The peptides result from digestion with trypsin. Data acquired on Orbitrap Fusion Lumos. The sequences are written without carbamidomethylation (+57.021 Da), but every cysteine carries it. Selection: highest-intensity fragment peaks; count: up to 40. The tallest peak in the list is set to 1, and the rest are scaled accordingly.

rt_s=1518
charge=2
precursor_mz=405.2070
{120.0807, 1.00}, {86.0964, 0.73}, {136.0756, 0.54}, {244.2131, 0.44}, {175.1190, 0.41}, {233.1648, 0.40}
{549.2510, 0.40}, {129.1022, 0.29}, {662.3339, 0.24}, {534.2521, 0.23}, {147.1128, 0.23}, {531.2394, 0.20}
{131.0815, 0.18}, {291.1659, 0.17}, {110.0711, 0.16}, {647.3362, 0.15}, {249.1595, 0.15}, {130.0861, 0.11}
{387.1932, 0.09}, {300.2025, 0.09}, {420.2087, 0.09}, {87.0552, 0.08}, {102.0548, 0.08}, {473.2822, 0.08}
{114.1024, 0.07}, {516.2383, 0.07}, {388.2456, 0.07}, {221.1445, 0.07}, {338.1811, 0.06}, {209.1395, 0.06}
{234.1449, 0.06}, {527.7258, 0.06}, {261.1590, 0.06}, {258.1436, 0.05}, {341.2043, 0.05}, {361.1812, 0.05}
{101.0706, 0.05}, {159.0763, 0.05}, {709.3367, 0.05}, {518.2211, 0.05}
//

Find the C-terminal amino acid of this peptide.
K (lysine).

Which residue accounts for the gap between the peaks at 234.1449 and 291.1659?
Measured gap 57.0210 versus residue mass 57.0215: a match to glycine (G).

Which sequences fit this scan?
1. FIEEGSK, 99%

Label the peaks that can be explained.
imm(L/I) 86.0964, imm(E) 102.0548, imm(F) 120.0807, y1-H2O 129.1022, y1-NH3 130.0861, y1 147.1128, a2 233.1648, y2 234.1449, b2 261.1590, y3 291.1659, y4 420.2087, y5-H2O 531.2394, y5 549.2510, y6 662.3339

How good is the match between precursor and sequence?
The expected m/z is 405.2056, making the error +3.4 ppm.

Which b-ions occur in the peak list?
b2.